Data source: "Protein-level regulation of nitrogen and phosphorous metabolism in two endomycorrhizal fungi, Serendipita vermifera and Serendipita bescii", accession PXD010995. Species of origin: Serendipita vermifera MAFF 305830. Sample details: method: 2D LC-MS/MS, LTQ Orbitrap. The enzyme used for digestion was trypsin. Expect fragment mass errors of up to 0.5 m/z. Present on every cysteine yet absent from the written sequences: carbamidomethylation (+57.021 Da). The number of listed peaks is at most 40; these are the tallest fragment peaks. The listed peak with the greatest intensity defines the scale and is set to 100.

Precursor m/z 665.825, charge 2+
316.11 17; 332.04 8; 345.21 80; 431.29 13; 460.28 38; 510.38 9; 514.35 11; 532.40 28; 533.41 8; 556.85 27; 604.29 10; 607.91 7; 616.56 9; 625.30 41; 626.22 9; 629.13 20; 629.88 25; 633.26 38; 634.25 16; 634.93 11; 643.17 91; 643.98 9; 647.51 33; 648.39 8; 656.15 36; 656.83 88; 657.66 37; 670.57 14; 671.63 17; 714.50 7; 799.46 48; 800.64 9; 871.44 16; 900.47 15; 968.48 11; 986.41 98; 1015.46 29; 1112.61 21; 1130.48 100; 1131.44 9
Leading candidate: SLDDTEPLDPTK - 0.99
Calculated mass: 1329.6300 Da; Matched intensity: 59%; Cleavages seen: 6 of 11; Organism: Serendipita vermifera; Residues whose order the peaks leave open: S1-L2, E6-L8, P10-K12
Interpreted peaks:
316.11 17 (b3); 332.04 8 (?); 345.21 80 (y3); 431.29 13 (b4); 460.28 38 (y4); 510.38 9 (?); 514.35 11 (b5-18); 532.40 28 (b5); 533.41 8 (b5 13C); 556.85 27 (y10-18^2+); 604.29 10 (?); 607.91 7 (?); 616.56 9 (?); 625.30 41 (?); 626.22 9 (?); 629.13 20 (?); 629.88 25 (?); 633.26 38 (?); 634.25 16 (?); 634.93 11 (?); 643.17 91 (?); 643.98 9 (?); 647.51 33 (?); 648.39 8 (?); 656.15 36 (?); 656.83 88 (p-18^2+); 657.66 37 (?); 670.57 14 (?); 671.63 17 (?); 714.50 7 (?); 799.46 48 (y7); 800.64 9 (y7 13C); 871.44 16 (b8); 900.47 15 (y8); 968.48 11 (b9-18); 986.41 98 (b9); 1015.46 29 (y9); 1112.61 21 (y10-18); 1130.48 100 (y10); 1131.44 9 (y10 13C)